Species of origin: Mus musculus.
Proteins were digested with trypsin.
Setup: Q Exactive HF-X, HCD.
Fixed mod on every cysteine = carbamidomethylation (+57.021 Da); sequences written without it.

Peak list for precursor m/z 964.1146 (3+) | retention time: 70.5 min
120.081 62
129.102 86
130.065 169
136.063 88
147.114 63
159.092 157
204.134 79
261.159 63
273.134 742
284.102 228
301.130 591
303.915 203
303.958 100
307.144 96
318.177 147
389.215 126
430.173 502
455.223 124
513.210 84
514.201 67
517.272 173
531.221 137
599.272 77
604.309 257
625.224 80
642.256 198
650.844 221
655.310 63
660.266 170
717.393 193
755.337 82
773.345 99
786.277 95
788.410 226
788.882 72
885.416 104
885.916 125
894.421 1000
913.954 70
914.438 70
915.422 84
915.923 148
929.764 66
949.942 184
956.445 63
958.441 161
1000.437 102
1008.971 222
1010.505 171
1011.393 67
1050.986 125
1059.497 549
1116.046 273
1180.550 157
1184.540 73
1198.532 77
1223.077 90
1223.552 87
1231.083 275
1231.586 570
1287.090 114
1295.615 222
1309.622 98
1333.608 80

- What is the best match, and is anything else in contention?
  NWETEITTQPDGGKAENCAALSGAANGK 0.99

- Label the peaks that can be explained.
  147.114 [y1], 204.134 [y2], 318.177 [y3], 389.215 [y4], 517.272 [y6], 604.309 [y7], 717.393 [y8], 1333.608 [y14], 894.421 [y19^2], 958.441 [y20^2], 1008.971 [y21^2], 1059.497 [y22^2], 1116.046 [y23^2], 1180.550 [y24^2], 1231.083 [y25^2], 1295.615 [y26^2], 301.130 [b2], 430.173 [b3], 531.221 [b4], 660.266 [b5], 773.345 [b6], 1287.090 [b25^2], 129.102 [y1-H2O], 885.416 [y19-H2O^2], 885.916 [y19-NH3^2], 949.942 [y20-NH3^2], 1050.986 [y22-NH3^2], 284.102 [b2-NH3], 513.210 [b4-H2O], 514.201 [b4-NH3], 642.256 [b5-H2O], 755.337 [b6-H2O], 273.134 [a2], 455.223 [PDGGK internal], 159.092 [imm W], 1231.586 [y25^2 isotope]

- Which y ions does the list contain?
  y1, y2, y3, y4, y6, y7, y8, y14, y19, y20, y21, y22, y23, y24, y25 and y26.

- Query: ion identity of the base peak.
  What appears at m/z 894.421 is y19^2, namely the last 19 residues (PDGGKAENCAALSGAANGK), charge 2+.

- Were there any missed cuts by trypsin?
  Missed sites: 1, after K14.